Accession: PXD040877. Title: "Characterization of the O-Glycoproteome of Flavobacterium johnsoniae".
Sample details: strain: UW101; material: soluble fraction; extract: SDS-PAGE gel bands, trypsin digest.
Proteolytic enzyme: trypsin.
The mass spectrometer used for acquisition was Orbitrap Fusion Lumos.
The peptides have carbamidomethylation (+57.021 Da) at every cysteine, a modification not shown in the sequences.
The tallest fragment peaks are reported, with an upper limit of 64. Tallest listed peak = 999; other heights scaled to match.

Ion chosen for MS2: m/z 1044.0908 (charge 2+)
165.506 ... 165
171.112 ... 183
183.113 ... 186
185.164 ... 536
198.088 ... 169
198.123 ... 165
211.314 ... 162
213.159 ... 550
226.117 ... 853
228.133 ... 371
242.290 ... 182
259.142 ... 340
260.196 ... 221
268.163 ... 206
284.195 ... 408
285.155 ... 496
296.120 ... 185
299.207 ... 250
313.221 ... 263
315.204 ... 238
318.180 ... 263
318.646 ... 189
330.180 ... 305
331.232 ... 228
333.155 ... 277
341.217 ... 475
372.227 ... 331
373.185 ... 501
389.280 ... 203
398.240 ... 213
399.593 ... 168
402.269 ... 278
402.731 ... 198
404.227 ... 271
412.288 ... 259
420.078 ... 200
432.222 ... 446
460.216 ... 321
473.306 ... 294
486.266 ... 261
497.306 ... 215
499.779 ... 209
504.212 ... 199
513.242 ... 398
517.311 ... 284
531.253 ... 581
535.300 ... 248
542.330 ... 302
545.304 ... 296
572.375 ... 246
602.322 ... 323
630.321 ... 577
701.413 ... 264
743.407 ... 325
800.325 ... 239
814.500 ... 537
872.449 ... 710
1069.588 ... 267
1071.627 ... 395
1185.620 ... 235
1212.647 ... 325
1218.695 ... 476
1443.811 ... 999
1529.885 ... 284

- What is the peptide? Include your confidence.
  IVAGVGFPQFSAVLEVAAAIK
Confidence: 0.99

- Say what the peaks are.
  1443.811 is y14, 531.253 is int. PQFSA, 630.321 is int. PQFSAV, 213.159 is b2, 814.500 is y8, 185.164 is a2, 373.185 is int. FPQ, 285.155 is int. AGVG, 1218.695 is y12, 341.217 is b4, 284.195 is b3, 1071.627 is y11, 228.133 is int. VAG, 460.216 is int. PQFS, 473.306 is y5, 402.269 is y4, 701.413 is y7, 313.221 is y3-H2O, 572.375 is y6, 331.232 is y3, 260.196 is y2, 497.306 is b6

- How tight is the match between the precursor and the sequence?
  Calculated m/z 1044.0986 implies an error of -7.5 ppm.

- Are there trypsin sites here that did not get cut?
  No.

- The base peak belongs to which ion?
  m/z 1443.811 is due to y14, that is, the last 14 residues (PQFSAVLEVAAAIK), charge 1+.

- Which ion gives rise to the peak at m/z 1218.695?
  m/z 1218.695 is assigned as y12, that is, the last 12 residues (FSAVLEVAAAIK), charge 1+.